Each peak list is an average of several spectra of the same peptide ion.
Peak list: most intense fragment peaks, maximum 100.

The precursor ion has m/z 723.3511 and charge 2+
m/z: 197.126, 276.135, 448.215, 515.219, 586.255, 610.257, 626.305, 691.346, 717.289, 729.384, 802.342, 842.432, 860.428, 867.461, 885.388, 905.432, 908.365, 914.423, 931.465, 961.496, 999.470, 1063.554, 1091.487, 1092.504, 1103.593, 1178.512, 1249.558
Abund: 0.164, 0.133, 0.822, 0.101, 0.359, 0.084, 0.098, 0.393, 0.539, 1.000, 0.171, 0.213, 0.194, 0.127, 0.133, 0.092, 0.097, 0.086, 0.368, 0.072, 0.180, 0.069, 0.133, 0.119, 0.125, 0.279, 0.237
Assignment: PVASC[+57.0215]AMPALPGM[+15.9949]K [confident, 99%]
Modifications: carbamidomethylation on C5 and oxidation on M13 | Theoretical neutral mass: 1444.6877 Da | Matched intensity: 81% | Backbone bonds with an ion: 8 of 13 | Stretches of unproven order: P1-V2, P8-A9, P11-K14
Fragment ions: b2 at 197.126, y2-H2O at 276.135, y4 at 448.215, b5 at 515.219, b6 at 586.255, precursor-CH4SO++ at 691.346, b7 at 717.289, y7 at 729.384, y8 at 860.428, y9-CH4SO at 867.461, b9 at 885.388, y9-NH3 at 914.423, y9 at 931.465, y10 at 1091.487, y10 13C at 1092.504, y11 at 1178.512, y12 at 1249.558

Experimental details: This sample is of Zea mays origin. MS/MS fragmentation: CID.